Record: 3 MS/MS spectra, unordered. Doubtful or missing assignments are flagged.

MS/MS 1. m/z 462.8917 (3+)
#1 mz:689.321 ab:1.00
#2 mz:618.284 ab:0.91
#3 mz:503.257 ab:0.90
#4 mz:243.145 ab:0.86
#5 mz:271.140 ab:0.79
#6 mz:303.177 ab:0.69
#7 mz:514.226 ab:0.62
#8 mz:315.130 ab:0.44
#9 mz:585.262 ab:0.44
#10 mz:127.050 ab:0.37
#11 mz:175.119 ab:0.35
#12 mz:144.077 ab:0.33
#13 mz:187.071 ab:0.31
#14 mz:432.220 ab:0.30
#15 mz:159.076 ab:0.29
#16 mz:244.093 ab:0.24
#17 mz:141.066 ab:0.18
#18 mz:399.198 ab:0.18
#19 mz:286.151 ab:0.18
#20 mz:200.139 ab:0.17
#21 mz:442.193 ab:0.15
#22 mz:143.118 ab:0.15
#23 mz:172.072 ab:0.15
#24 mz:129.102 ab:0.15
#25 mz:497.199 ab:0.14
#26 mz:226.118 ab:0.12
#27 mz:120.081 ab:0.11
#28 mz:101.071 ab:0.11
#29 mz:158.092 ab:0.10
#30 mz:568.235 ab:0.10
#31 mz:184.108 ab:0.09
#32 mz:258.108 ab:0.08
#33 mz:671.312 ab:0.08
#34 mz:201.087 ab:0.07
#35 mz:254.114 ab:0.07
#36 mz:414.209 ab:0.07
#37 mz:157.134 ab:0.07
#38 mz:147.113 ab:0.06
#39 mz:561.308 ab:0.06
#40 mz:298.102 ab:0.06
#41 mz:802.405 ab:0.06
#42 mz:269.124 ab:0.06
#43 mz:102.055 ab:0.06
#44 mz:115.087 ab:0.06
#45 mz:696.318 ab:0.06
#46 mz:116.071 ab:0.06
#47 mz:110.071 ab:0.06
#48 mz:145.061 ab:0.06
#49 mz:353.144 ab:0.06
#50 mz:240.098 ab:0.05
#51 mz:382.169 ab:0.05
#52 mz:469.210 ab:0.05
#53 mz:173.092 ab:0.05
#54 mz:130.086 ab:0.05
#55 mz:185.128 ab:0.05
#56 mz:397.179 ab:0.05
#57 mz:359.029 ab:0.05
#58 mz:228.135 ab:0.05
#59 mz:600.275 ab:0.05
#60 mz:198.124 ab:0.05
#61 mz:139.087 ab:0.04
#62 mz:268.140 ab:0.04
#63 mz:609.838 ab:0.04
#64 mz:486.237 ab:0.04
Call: [Carbamidomethyl]-NVQDAIADAEQR (confidence 85%)
Modified residues: carbamidomethylation on the N-terminus
Formula: C55H91N19O23
Calculated monoisotopic mass: 1385.6535 Da
Protein match: Keratin, type II cytoskeletal 2 epidermal (KRT2, P35908)
Order not fixed by the main ion series: none
Fragment ions:
#1 mz:689.321 ab:1.00 "y6"
#2 mz:618.284 ab:0.91 "y5"
#3 mz:503.257 ab:0.90 "y4"
#4 mz:243.145 ab:0.86 "a2"
#5 mz:271.140 ab:0.79 "b2"
#6 mz:303.177 ab:0.69 "y2"
#7 mz:514.226 ab:0.62 "b4"
#8 mz:315.130 ab:0.44 "internal QDA"
#9 mz:585.262 ab:0.44 "b5"
#10 mz:127.050 ab:0.37 "?"
#11 mz:175.119 ab:0.35 "y1"
#12 mz:144.077 ab:0.33 "a1"
#13 mz:187.071 ab:0.31 "internal DA"
#14 mz:432.220 ab:0.30 "y3"
#15 mz:159.076 ab:0.29 "internal DA-28"
#16 mz:244.093 ab:0.24 "internal QD"
#17 mz:141.066 ab:0.18 "?"
#18 mz:399.198 ab:0.18 "b3"
#19 mz:286.151 ab:0.18 "y2-17"
#20 mz:200.139 ab:0.17 "internal VQ-28"
#21 mz:442.193 ab:0.15 "?"
#22 mz:143.118 ab:0.15 "?"
#23 mz:172.072 ab:0.15 "b1"
#24 mz:129.102 ab:0.15 "?"
#25 mz:497.199 ab:0.14 "b4-17"
#26 mz:226.118 ab:0.12 "?"
#27 mz:120.081 ab:0.11 "?"
#28 mz:101.071 ab:0.11 "imm. Q"
#29 mz:158.092 ab:0.10 "y1-17"
#30 mz:568.235 ab:0.10 "b5-17"
#31 mz:184.108 ab:0.09 "?"
#32 mz:258.108 ab:0.08 "internal EQ"
#33 mz:671.312 ab:0.08 "y6-18"
#34 mz:201.087 ab:0.07 "internal AE"
#35 mz:254.114 ab:0.07 "b2-17"
#36 mz:414.209 ab:0.07 "y3-18"
#37 mz:157.134 ab:0.07 "internal AI-28"
#38 mz:147.113 ab:0.06 "?"
#39 mz:561.308 ab:0.06 "?"
#40 mz:298.102 ab:0.06 "?"
#41 mz:802.405 ab:0.06 "y7"
#42 mz:269.124 ab:0.06 "?"
#43 mz:102.055 ab:0.06 "imm. E"
#44 mz:115.087 ab:0.06 "?"
#45 mz:696.318 ab:0.06 "?"
#46 mz:116.071 ab:0.06 "?"
#47 mz:110.071 ab:0.06 "?"
#48 mz:145.061 ab:0.06 "?"
#49 mz:353.144 ab:0.06 "?"
#50 mz:240.098 ab:0.05 "internal EQ-18"
#51 mz:382.169 ab:0.05 "b3-17"
#52 mz:469.210 ab:0.05 "?"
#53 mz:173.092 ab:0.05 "internal AE-28"
#54 mz:130.086 ab:0.05 "?"
#55 mz:185.128 ab:0.05 "internal AI"
#56 mz:397.179 ab:0.05 "?"
#57 mz:359.029 ab:0.05 "?"
#58 mz:228.135 ab:0.05 "internal VQ"
#59 mz:600.275 ab:0.05 "y5-18"
#60 mz:198.124 ab:0.05 "?"
#61 mz:139.087 ab:0.04 "?"
#62 mz:268.140 ab:0.04 "?"
#63 mz:609.838 ab:0.04 "?"
#64 mz:486.237 ab:0.04 "?"

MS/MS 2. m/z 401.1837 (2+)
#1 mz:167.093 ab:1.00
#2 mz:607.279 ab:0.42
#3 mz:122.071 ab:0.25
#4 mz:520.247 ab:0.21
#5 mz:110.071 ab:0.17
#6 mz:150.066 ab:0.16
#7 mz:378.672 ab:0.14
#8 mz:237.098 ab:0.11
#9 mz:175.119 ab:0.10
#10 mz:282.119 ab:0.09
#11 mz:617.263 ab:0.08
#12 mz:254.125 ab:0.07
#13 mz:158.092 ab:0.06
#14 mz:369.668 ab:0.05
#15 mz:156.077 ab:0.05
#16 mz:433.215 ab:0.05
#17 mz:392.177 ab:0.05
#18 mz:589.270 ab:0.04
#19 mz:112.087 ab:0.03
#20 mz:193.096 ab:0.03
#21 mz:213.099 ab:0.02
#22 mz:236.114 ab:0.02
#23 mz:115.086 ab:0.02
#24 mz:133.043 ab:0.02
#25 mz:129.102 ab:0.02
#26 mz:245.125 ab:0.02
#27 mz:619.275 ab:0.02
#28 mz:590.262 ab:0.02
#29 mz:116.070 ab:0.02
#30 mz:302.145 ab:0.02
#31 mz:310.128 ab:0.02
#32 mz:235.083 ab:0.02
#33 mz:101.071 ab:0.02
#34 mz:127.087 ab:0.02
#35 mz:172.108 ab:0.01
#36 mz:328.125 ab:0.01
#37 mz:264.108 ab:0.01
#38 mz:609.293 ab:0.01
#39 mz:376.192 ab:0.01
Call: [Carbamidomethyl]-HSSGGGSR (confidence 60%) or H[Carbamidomethyl]SSGGGSR (confidence 30%)
The doubt is over which residue is modified.
Protein match: Keratin, type II cytoskeletal 2 epidermal (KRT2, P35908)
Fragment ions, assuming the first:
#1 mz:167.093 ab:1.00 "a1"
#2 mz:607.279 ab:0.42 "y7"
#3 mz:122.071 ab:0.25 "?"
#4 mz:520.247 ab:0.21 "y6"
#5 mz:110.071 ab:0.17 "imm. H"
#6 mz:150.066 ab:0.16 "?"
#7 mz:378.672 ab:0.14 "?"
#8 mz:237.098 ab:0.11 "?"
#9 mz:175.119 ab:0.10 "y1"
#10 mz:282.119 ab:0.09 "b2"
#11 mz:617.263 ab:0.08 "?"
#12 mz:254.125 ab:0.07 "a2"
#13 mz:158.092 ab:0.06 "y1-17"
#14 mz:369.668 ab:0.05 "?"
#15 mz:156.077 ab:0.05 "?"
#16 mz:433.215 ab:0.05 "y5"
#17 mz:392.177 ab:0.05 "parent-18^2+"
#18 mz:589.270 ab:0.04 "y7-18"
#19 mz:112.087 ab:0.03 "imm. R-17"
#20 mz:193.096 ab:0.03 "?"
#21 mz:213.099 ab:0.02 "?"
#22 mz:236.114 ab:0.02 "?"
#23 mz:115.086 ab:0.02 "?"
#24 mz:133.043 ab:0.02 "?"
#25 mz:129.102 ab:0.02 "?"
#26 mz:245.125 ab:0.02 "y2-17"
#27 mz:619.275 ab:0.02 "?"
#28 mz:590.262 ab:0.02 "?"
#29 mz:116.070 ab:0.02 "?"
#30 mz:302.145 ab:0.02 "y3-17"
#31 mz:310.128 ab:0.02 "?"
#32 mz:235.083 ab:0.02 "?"
#33 mz:101.071 ab:0.02 "?"
#34 mz:127.087 ab:0.02 "?"
#35 mz:172.108 ab:0.01 "?"
#36 mz:328.125 ab:0.01 "?"
#37 mz:264.108 ab:0.01 "b2-18"
#38 mz:609.293 ab:0.01 "?"
#39 mz:376.192 ab:0.01 "y4"

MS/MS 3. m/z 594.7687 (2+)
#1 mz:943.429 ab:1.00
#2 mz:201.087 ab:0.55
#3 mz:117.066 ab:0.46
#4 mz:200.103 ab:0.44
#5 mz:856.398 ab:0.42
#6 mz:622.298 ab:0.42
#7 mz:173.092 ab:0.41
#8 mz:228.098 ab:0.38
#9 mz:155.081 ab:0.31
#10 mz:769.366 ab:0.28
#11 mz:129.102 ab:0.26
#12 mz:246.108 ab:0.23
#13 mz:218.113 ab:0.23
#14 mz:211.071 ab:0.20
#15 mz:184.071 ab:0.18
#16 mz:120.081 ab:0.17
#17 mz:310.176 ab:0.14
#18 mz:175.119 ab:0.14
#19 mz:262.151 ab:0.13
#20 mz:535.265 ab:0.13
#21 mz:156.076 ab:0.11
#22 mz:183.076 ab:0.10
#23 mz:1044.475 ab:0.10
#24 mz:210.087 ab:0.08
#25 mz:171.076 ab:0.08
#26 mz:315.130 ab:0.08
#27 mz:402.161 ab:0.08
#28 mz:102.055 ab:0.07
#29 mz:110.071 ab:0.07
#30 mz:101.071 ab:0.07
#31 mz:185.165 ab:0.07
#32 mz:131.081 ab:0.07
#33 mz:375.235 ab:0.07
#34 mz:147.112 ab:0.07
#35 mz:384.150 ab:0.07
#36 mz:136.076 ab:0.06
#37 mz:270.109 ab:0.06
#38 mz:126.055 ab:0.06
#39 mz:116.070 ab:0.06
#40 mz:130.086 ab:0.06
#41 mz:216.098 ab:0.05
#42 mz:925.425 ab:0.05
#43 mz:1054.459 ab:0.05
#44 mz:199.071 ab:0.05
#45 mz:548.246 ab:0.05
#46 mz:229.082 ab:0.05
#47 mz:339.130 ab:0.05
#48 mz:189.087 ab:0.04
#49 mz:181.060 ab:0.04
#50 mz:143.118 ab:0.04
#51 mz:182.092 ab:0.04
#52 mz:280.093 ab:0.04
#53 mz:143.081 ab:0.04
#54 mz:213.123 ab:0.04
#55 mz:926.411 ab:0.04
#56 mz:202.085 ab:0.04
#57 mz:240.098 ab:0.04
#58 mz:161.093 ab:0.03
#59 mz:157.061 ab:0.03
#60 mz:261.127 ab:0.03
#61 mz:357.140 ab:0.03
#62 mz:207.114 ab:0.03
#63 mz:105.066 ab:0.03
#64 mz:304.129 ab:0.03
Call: [Carbamidomethyl]-STSSFSC[Carbamidomethyl]LSR (confidence 85%)
Modified residues: carbamidomethylation on the N-terminus and carbamidomethylation on C7
Formula: C47H77N15O19S
Calculated monoisotopic mass: 1187.5241 Da
Protein match: Keratin, type II cytoskeletal 2 epidermal (KRT2, P35908)
Order not fixed by the main ion series: none
Fragment ions:
#1 mz:943.429 ab:1.00 "y8"
#2 mz:201.087 ab:0.55 "?"
#3 mz:117.066 ab:0.46 "a1"
#4 mz:200.103 ab:0.44 "?"
#5 mz:856.398 ab:0.42 "y7"
#6 mz:622.298 ab:0.42 "y5"
#7 mz:173.092 ab:0.41 "?"
#8 mz:228.098 ab:0.38 "b2-18"
#9 mz:155.081 ab:0.31 "?"
#10 mz:769.366 ab:0.28 "y6"
#11 mz:129.102 ab:0.26 "?"
#12 mz:246.108 ab:0.23 "b2"
#13 mz:218.113 ab:0.23 "a2"
#14 mz:211.071 ab:0.20 "?"
#15 mz:184.071 ab:0.18 "?"
#16 mz:120.081 ab:0.17 "imm. F"
#17 mz:310.176 ab:0.14 "?"
#18 mz:175.119 ab:0.14 "y1"
#19 mz:262.151 ab:0.13 "y2"
#20 mz:535.265 ab:0.13 "y4"
#21 mz:156.076 ab:0.11 "?"
#22 mz:183.076 ab:0.10 "?"
#23 mz:1044.475 ab:0.10 "y9"
#24 mz:210.087 ab:0.08 "?"
#25 mz:171.076 ab:0.08 "internal TS-18"
#26 mz:315.130 ab:0.08 "b3-18"
#27 mz:402.161 ab:0.08 "b4-18"
#28 mz:102.055 ab:0.07 "?"
#29 mz:110.071 ab:0.07 "?"
#30 mz:101.071 ab:0.07 "?"
#31 mz:185.165 ab:0.07 "?"
#32 mz:131.081 ab:0.07 "?"
#33 mz:375.235 ab:0.07 "y3"
#34 mz:147.112 ab:0.07 "?"
#35 mz:384.150 ab:0.07 "?"
#36 mz:136.076 ab:0.06 "?"
#37 mz:270.109 ab:0.06 "?"
#38 mz:126.055 ab:0.06 "?"
#39 mz:116.070 ab:0.06 "?"
#40 mz:130.086 ab:0.06 "?"
#41 mz:216.098 ab:0.05 "?"
#42 mz:925.425 ab:0.05 "y8-18"
#43 mz:1054.459 ab:0.05 "?"
#44 mz:199.071 ab:0.05 "?"
#45 mz:548.246 ab:0.05 "?"
#46 mz:229.082 ab:0.05 "?"
#47 mz:339.130 ab:0.05 "?"
#48 mz:189.087 ab:0.04 "internal TS"
#49 mz:181.060 ab:0.04 "?"
#50 mz:143.118 ab:0.04 "?"
#51 mz:182.092 ab:0.04 "?"
#52 mz:280.093 ab:0.04 "?"
#53 mz:143.081 ab:0.04 "?"
#54 mz:213.123 ab:0.04 "?"
#55 mz:926.411 ab:0.04 "y8-17"
#56 mz:202.085 ab:0.04 "?"
#57 mz:240.098 ab:0.04 "?"
#58 mz:161.093 ab:0.03 "internal TS-28"
#59 mz:157.061 ab:0.03 "?"
#60 mz:261.127 ab:0.03 "?"
#61 mz:357.140 ab:0.03 "?"
#62 mz:207.114 ab:0.03 "?"
#63 mz:105.066 ab:0.03 "?"
#64 mz:304.129 ab:0.03 "?"

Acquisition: Source species: Homo sapiens. Tape-stripped stratum corneum; RapiGest extraction with sonication and heating, TCEP reduction, iodoacetamide alkylation, trypsin digestion, Oasis HLB desalting; label-free LC-MS/MS on Q Exactive. Digestion: trypsin. Instrument used: Q Exactive. Fragmentation used: HCD.